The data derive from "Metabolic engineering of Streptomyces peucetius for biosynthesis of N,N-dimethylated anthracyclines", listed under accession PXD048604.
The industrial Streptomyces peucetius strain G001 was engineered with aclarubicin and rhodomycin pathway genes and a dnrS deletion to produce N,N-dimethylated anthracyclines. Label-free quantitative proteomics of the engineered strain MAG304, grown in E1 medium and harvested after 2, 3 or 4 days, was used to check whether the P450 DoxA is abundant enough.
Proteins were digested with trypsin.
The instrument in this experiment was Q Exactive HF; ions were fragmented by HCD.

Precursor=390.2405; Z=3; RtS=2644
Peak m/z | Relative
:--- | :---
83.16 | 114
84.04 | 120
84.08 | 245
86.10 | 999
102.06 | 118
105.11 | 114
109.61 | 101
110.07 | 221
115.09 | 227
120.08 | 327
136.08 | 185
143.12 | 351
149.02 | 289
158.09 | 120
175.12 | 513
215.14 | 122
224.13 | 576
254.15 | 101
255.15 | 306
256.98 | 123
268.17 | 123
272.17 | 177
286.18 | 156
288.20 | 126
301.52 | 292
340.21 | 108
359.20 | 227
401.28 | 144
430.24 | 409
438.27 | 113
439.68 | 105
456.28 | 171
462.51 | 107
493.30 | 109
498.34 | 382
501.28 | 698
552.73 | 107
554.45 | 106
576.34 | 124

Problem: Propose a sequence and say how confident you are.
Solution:
- VATLALVAASPR, 99%

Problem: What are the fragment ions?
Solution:
* 175.12 = y1
* 272.17 = y2
* 359.20 = y3
* 430.24 = y4
* 501.28 = y5
* 456.28 = b5
* 158.09 = y1-NH3
* 255.15 = y2-NH3
* 254.15 = b3-H2O
* 438.27 = b5-H2O
* 143.12 = a2
* 215.14 = int. TL
* 268.17 = int. ATL-H2O
* 286.18 = int. ATL
* 86.10 = imm L/I